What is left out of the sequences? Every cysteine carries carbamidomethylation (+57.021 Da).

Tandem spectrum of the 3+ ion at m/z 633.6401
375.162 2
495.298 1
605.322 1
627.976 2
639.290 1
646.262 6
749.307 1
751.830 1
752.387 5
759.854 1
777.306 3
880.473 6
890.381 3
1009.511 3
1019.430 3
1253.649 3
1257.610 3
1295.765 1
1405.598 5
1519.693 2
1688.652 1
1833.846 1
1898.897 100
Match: MRENDMLEKEEIFSK
How sure: 0.99
Other candidates: none close
Mods: none | Formula: C80H131N21O28S2 | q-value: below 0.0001 | Order taken from the database: M1-D5, F13-K15
Labelled peaks: y6 752.387, y7 880.473, y8 1009.511, y10 1253.649, b5 646.262, b6 777.306, b7 890.381, b8 1019.430, b11 1405.598, b12^2 759.854, y5-H2O 605.322, a6 749.307, parent 1898.897

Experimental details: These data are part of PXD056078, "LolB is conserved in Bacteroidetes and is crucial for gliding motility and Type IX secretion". The sample was obtained from Flavobacterium johnsoniae. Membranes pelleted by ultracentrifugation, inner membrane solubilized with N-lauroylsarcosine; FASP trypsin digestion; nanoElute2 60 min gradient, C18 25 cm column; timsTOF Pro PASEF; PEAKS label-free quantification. The protease here was trypsin. Instrument: timsTOF Pro.